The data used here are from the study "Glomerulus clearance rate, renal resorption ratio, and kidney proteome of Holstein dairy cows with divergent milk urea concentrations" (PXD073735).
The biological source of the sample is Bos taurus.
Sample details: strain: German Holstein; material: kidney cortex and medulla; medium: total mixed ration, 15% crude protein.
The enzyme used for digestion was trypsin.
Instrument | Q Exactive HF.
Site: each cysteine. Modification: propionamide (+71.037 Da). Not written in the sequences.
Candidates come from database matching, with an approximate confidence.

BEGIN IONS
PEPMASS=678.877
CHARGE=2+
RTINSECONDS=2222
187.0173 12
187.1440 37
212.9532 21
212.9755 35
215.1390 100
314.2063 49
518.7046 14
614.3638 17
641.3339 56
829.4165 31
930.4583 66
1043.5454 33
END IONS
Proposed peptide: TLVITSTPASPNR
Estimated confidence: high, 90%
Modifications: none; Chemical formula: C58H101N17O20; Matched intensity: 79%; Bond coverage: 5 of 12; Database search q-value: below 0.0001; Organism: Bos taurus; Order not shown by the fragments: T1-L2, S6-T7, P8-R13
Fragment ions:
| m/z | ion |
|---|---|
| 187.1440 | a2 |
| 215.1390 | b2 |
| 314.2063 | b3 |
| 641.3339 | y6 |
| 829.4165 | y8 |
| 930.4583 | y9 |
| 1043.5454 | y10 |